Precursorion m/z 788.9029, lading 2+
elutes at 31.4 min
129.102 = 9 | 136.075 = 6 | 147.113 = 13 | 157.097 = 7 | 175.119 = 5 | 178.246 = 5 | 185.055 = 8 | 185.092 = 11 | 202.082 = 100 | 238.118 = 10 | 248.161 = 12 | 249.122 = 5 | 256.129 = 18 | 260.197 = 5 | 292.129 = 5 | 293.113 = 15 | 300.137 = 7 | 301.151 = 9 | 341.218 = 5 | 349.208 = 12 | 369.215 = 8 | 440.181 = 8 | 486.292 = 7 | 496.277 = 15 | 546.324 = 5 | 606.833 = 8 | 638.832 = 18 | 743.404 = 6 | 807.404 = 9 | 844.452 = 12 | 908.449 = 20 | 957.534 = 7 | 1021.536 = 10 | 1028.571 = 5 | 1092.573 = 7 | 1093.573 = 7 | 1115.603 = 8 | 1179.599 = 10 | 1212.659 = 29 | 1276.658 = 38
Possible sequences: {"SNVPSALTNM(ox)ANTIK": 0.99}
PTMs: oxidation on M10
Chemical formula: C65H113N19O24S
Theoretical neutral mass: 1575.7927 Da
Precursor mass error: -0.9 ppm
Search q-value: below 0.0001
Neutral mass: 1575.791 Da
Order not shown by the fragments: S1-N2, N9-M10, A11-T13
Fragment ions: 129.102 = y1-H2O; 147.113 = y1; 157.097 = PS-CO internal; 185.055 = b2-NH3; 185.092 = PS internal; 202.082 = b2; 238.118 = PSA-H2O internal; 256.129 = PSA internal; 260.197 = y2; 301.151 = b3; 369.215 = PSAL internal; 546.324 = y5; 606.833 = y12-CH4SO(2+); 638.832 = y12(2+); 743.404 = y7-CH4SO; 807.404 = y7; 844.452 = y8-CH4SO; 908.449 = y8; 957.534 = y9-CH4SO; 1021.536 = y9; 1028.571 = y10-CH4SO; 1092.573 = y10; 1093.573 = y10 isotope; 1115.603 = y11-CH4SO; 1179.599 = y11; 1212.659 = y12-CH4SO; 1276.658 = y12

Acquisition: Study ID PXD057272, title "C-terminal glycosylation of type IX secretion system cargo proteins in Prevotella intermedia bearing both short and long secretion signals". The sample comes from Prevotella intermedia ATCC 25611 = DSM 20706. Recorded for this sample: strain: ATCC 25611; medium: brain-heart infusion and tryptic soy broth with hemin, vitamin K and cysteine; time: 24 h growth. The proteins underwent trypsin digestion. Run on Orbitrap Fusion Lumos.